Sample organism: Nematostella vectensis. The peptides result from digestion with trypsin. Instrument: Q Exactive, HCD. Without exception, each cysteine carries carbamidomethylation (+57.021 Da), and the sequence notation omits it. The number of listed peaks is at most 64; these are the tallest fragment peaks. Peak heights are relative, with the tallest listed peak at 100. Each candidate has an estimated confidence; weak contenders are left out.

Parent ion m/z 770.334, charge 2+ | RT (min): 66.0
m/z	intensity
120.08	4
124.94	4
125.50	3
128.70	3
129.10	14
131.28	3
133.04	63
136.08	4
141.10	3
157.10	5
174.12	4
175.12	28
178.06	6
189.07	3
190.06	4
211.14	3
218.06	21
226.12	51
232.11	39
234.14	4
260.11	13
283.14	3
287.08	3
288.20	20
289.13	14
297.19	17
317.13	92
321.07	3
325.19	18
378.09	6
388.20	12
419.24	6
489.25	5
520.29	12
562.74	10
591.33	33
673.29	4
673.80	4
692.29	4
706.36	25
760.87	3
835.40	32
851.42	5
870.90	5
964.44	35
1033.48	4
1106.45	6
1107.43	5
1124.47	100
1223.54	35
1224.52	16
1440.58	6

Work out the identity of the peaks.
y1+ (175.12), y2+ (288.20), y3+ (419.24), y4+ (520.29), y5+ (591.33), y6+ (706.36), y7+ (835.40), y8+ (964.44), y9+ (1124.47), y9++ (562.74), y10+ (1223.54), y11++ (692.29), y12+ (1440.58), b2+ (157.10), b3+ (317.13), y9-H2O+ (1106.45), y9-NH3+ (1107.43), a2+ (129.10), a3+ (289.13), internal-GC-CO (190.06), internal-GC (218.06), internal-CV-CO (232.11), internal-CV (260.11), imm C(cam) (133.04)

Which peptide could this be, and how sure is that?
1) VGCVCEEDATMIR, secure

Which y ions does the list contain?
y1, y2, y3, y4, y5, y6, y7, y8, y9, y10, y11 and y12.

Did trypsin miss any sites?
No missed sites.

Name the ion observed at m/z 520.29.
The annotation at m/z 520.29 is y4+, which stands for the last 4 residues (TMIR), charge 1+.